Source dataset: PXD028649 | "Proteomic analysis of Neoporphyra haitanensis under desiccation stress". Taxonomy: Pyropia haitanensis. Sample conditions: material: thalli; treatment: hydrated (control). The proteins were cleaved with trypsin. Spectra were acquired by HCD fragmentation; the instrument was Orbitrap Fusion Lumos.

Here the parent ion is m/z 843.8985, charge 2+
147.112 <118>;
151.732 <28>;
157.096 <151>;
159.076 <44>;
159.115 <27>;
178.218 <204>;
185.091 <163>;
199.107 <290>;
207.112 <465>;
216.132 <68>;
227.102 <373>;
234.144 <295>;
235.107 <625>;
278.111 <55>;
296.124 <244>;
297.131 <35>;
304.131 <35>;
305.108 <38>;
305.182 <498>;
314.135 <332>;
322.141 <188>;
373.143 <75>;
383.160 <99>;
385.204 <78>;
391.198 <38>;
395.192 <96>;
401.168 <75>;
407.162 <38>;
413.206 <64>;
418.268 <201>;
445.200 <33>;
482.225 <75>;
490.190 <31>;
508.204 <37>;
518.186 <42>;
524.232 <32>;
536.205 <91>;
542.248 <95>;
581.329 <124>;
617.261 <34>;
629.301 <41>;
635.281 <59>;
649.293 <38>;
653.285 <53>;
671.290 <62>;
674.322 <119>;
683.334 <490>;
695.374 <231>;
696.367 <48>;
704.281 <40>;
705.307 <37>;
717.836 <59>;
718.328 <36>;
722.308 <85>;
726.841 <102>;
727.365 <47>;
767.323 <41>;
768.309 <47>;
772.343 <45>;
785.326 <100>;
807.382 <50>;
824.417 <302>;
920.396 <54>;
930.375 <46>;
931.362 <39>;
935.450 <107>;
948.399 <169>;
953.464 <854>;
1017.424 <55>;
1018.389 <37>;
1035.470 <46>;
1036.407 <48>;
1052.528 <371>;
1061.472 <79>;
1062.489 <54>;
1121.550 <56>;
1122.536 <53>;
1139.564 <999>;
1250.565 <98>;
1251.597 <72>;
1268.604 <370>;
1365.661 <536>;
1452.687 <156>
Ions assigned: 147.11 y1; 234.14 y2; 305.18 y3; 418.27 y4; 581.33 y5; 695.37 y6; 824.42 y7; 953.46 y8; 1052.53 y9; 1139.56 y10; 1268.60 y11; 1365.66 y12; 683.33 y12 2+; 1452.69 y13; 726.84 y13 2+; 235.11 b2; 322.14 b3; 216.13 y2-H2O; 807.38 y7-NH3; 935.45 y8-H2O; 1121.55 y10-H2O; 1122.54 y10-NH3; 1251.60 y11-NH3; 674.32 y12-H2O 2+; 717.84 y13-H2O 2+; 718.33 y13-NH3 2+; 304.13 b3-H2O; 617.26 b6-H2O; 207.11 a2; 157.10 int(SP-CO); 159.08 int(AS); 185.09 int(SP); 199.11 int(PE-CO); 227.10 int(PE); 296.12 int(SPE-H2O); 314.14 int(SPE); 391.20 int(NYI); 401.17 int(SPES); 413.21 int(PESV); 542.25 int(PESVE); 671.29 int(PESVEE)
Candidate: YASPESVEENYIASK
Certainty: 0.99
Modified residues: none
Elemental formula: C74H111N17O28
Precursor mass error: +2.4 ppm
Backbone bonds with an ion: 13 of 14
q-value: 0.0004
Neutral mass: 1685.782 Da
Order not fixed by the main ion series: Y1-A2